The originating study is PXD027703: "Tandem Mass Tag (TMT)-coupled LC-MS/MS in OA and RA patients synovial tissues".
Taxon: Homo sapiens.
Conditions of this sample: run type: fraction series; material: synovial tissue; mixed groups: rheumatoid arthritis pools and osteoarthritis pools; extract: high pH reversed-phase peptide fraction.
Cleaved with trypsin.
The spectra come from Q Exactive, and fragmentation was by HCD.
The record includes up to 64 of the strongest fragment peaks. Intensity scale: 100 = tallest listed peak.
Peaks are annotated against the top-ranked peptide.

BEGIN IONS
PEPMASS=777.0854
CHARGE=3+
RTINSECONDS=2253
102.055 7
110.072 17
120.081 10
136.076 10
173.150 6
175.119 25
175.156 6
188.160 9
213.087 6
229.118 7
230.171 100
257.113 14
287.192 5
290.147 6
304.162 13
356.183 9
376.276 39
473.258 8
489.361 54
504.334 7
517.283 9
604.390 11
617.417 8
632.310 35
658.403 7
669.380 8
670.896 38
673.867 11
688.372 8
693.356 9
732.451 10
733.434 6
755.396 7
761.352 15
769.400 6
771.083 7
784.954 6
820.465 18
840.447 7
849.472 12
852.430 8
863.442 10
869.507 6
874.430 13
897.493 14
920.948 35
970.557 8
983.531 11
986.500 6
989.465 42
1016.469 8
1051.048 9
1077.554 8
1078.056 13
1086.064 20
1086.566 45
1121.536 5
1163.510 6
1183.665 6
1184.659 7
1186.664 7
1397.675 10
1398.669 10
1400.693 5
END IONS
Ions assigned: immonium E (102.055), immonium Y (136.076), internal LD (229.118), tag ion (230.171), b1 (287.192), y1 (376.276), y2 (489.361), b3 (517.283), y3 (604.390), b4 (632.310), y7++ (670.896), b8++ (673.867), y4 (733.434), b9++ (755.396), b5 (761.352), precursor-H2O+++ (771.083), y9++ (784.954), y5 (820.465), y10++ (849.472), b11++ (863.442), b6 (874.430), b12++ (920.948), y6 (983.531), b7 (989.465)
Sequences that fit: {"(tmt)-GTEDELDK(tmt)YSEDLK(tmt)": "99%"}
PTMs: a TMT 6/10/11-plex tag on the N-terminus, a TMT 6/10/11-plex tag on K8 and a TMT 6/10/11-plex tag on K14; Precursor error: +1.7 ppm; Explained intensity: 56%; Bonds covered: 12 of 13